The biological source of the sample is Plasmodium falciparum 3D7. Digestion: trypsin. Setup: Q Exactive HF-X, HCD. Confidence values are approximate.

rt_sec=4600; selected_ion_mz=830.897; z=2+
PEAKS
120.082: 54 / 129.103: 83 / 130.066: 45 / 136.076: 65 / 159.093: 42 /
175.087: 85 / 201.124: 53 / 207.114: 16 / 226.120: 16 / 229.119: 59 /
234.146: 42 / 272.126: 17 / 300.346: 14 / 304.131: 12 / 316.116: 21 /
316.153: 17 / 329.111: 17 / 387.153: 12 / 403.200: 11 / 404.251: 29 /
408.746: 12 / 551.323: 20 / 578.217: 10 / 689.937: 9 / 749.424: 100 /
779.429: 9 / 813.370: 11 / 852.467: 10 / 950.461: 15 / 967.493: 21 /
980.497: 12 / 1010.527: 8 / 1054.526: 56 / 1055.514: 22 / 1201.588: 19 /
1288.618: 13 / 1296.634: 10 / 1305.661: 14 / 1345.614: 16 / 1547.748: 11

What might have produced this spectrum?
LDSGSFSW[+31.9898]PTFGISK, fairly confident, 90%

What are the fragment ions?
y2	234.146
y4	404.251
y5	551.323
y7	749.424
y8	967.493
y9	1054.526
y10	1201.588
y11	1288.618
b2	229.119
b3	316.153
y1-18	129.103
y8-17	950.461
a2	201.124
internal-PTFG	403.200
imm F	120.082
imm W	159.093

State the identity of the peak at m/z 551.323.
The annotation at m/z 551.323 is y5, which stands for the last 5 residues (FGISK), charge 1+.

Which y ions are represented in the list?
y2, y4, y5, y7, y8, y9, y10 and y11.

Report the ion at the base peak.
The ion y7 gives the peak at m/z 749.424; it corresponds to the last 7 residues (PTFGISK), charge 1+.